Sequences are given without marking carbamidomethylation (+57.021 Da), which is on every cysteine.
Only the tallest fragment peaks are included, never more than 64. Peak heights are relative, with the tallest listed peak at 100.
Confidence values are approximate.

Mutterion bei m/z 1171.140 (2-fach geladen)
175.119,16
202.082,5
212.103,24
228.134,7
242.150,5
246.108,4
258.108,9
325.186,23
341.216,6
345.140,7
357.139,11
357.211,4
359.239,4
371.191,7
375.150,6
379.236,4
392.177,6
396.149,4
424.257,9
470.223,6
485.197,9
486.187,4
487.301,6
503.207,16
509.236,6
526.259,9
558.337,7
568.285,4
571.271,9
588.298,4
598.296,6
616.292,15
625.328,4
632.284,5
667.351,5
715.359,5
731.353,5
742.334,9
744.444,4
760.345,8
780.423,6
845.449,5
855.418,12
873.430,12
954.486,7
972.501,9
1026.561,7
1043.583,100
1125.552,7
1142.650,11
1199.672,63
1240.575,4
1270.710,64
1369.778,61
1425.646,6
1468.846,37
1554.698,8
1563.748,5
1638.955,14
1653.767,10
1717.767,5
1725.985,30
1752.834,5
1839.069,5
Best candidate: TGSEQISGLVVAGVPTTSVAGAALR
How sure: 0.99
Other candidates: none
Elemental formula: C100H173N29O35; Matched intensity: 77%; Cleavages seen: 16 of 24; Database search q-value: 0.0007; Neutral mass: 2340.265 Da; Order not fixed by the main ion series: T1-S3, P15-V19, G21-A22, A23-L24
Fragment ions: {"y1": 175.119, "internal-VAG": 228.134, "internal-QI": 242.150, "b3": 246.108, "internal-EQ": 258.108, "internal-AGVP": 325.186, "internal-SEQ": 345.140, "b4-18": 357.139, "internal-SGLV": 357.211, "y3": 359.239, "internal-EQI": 371.191, "b4": 375.150, "b5-18": 485.197, "b5-17": 486.187, "y5": 487.301, "b5": 503.207, "y6": 558.337, "a6": 588.298, "b6": 616.292, "b8-18": 742.334, "b8": 760.345, "b9-18": 855.418, "b9": 873.430, "b10-18": 954.486, "b10": 972.501, "y11-17": 1026.561, "y11": 1043.583, "y12": 1142.650, "y13": 1199.672, "y14": 1270.710, "y15": 1369.778, "y16": 1468.846, "y18": 1638.955, "y19": 1725.985, "y20": 1839.069}

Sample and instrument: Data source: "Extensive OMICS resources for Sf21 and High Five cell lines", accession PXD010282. The study's record names Spodoptera frugiperda and Trichoplusia ni. Conditions of this sample: strain: Sf21; material: cells; extract: tryptic peptides, high pH reversed-phase prefractionated; method: MaxQuant Andromeda peak list, HCD FTMS. The digest was prepared with trypsin. Fragment m/z values are singly charged equivalents where a charge could be assigned, and as recorded otherwise.